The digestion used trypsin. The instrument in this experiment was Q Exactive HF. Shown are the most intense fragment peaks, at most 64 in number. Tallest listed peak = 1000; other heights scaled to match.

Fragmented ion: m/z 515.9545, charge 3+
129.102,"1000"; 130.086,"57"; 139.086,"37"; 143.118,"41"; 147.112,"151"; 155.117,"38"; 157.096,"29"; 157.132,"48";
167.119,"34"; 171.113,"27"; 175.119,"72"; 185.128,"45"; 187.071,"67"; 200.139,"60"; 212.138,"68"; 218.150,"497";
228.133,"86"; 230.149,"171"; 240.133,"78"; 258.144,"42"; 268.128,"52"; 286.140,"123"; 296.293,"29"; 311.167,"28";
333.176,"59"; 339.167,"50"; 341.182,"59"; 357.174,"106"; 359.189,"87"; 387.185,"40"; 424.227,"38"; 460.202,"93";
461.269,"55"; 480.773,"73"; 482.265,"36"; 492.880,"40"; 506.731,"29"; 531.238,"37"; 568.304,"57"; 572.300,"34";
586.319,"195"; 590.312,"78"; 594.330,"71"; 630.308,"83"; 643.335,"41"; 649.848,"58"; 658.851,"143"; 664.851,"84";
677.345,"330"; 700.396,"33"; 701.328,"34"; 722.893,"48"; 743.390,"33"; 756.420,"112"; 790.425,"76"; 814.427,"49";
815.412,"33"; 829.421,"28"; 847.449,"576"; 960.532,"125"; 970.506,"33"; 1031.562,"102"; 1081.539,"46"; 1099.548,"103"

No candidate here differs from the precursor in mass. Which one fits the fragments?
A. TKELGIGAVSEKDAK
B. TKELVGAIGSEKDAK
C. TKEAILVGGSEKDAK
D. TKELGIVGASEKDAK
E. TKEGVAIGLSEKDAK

E fits best. b and y ions that find a matching peak: 14 for A, 14 for B, 12 for C, 12 for D and 21 for E.

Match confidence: 99%
Explained peaks: 129.102 is y1-H2O | 847.449 is y8 | 218.150 is y2 | 677.345 is y6 | 586.319 is b6 | 230.149 is b2 | 147.112 is y1 | 658.851 is y13(2+) | 960.532 is y9 | 286.140 is int EGV | 756.420 is b8 | 357.174 is int EGVA | 1031.562 is y10 | 460.202 is int SEKD | 359.189 is b3 | 228.133 is int GVA | 664.851 is b13(2+) | 590.312 is y5 | 790.425 is y7 | 480.773 is y9(2+) | 594.330 is y12(2+) | 212.138 is b2-H2O | 187.071 is int EG | 200.139 is y2-H2O | 341.182 is b3-H2O | 333.176 is y3 | 649.848 is y13-H2O(2+) | 568.304 is b6-H2O | 130.086 is y1-NH3 | 461.269 is y4 | 268.128 is int EGV-H2O | 722.893 is y14(2+) | 157.132 is int AI-CO | 185.128 is int AI | 258.144 is b5(2+) | 143.118 is int VA-CO | 387.185 is int GLSE | 424.227 is y8(2+) | 572.300 is y5-H2O | 157.096 is int GV | 171.113 is int VA